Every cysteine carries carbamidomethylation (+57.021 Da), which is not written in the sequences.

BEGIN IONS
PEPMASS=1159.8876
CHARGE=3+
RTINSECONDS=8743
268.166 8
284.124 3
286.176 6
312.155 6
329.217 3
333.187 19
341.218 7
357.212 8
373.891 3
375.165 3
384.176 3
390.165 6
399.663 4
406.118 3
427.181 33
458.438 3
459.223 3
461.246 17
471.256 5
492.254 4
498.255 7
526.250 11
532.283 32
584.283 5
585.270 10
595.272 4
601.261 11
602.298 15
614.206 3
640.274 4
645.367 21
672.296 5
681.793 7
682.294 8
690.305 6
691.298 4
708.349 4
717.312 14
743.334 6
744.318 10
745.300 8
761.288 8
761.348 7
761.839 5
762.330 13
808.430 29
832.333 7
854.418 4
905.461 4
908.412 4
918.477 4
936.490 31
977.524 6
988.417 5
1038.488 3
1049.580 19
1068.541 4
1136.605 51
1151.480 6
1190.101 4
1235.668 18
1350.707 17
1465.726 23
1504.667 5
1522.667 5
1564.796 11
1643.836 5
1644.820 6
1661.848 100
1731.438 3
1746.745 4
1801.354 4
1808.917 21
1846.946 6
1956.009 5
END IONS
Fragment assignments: 333.187 [y3], 461.246 [y4], 532.283 [y5], 645.367 [y6], 808.430 [y7], 936.490 [y8], 1049.580 [y9], 1136.605 [y10], 1235.668 [y11], 1350.707 [y12], 1465.726 [y13], 1564.796 [y14], 1661.848 [y15], 1808.917 [y16], 286.176 [b3], 357.212 [b4], 471.256 [b5], 602.298 [b6], 762.330 [b7], 988.417 [b9], 1151.480 [b10], 1522.667 [b15], 918.477 [y8-H2O], 1643.836 [y15-H2O], 1644.820 [y15-NH3], 268.166 [b3-H2O], 584.283 [b6-H2O], 585.270 [b6-NH3], 744.318 [b7-H2O], 745.300 [b7-NH3], 1504.667 [b15-H2O], 329.217 [a4], 312.155 [int. PVD], 390.165 [int. PEY], 406.118 [int. NMC], 427.181 [int. PVDD], 459.223 [int. FPVD], 526.250 [int. PVDDV]
Best hit: ATIANMCPEYGATAAFFPVDDVSIQYLAQTGR [99%]
Monoisotopic mass: 3476.6381 Da | From protein: Cytoplasmic aconitate hydratase (ACO1, A0A671UBX0) | Position in protein: 314-345 | Neutral mass: 3476.641 Da

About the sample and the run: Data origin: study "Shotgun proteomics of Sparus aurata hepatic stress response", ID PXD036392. This sample is of Sparus aurata origin. The digestion used trypsin. Spectrometer: Q Exactive.